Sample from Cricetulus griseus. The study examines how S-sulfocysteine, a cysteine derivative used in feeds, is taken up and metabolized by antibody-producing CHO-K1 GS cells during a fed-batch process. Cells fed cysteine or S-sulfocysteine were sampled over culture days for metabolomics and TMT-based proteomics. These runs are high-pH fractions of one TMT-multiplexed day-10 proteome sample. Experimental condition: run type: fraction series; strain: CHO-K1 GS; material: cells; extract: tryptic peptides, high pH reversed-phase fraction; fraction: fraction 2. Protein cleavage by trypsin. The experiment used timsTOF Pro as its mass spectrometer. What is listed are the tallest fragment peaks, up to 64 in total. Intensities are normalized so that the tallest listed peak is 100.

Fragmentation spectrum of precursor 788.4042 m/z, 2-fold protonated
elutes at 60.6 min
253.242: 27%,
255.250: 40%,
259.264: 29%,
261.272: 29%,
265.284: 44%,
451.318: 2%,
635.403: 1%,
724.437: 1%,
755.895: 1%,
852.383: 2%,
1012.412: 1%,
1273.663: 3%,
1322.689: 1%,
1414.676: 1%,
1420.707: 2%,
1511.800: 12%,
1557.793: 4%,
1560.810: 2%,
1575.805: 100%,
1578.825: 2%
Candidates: {"[TMTpro]-GNC[Carbamidomethyl]TDC[Carbamidomethyl]IK[TMTpro]": "65%", "another sequence or form": "35%"}
Observed mass: 1574.794 Da
Annotation:
m/z 1575.805: parent
m/z 451.318: y1
m/z 852.383: b5
m/z 724.437: y3
m/z 1012.412: b6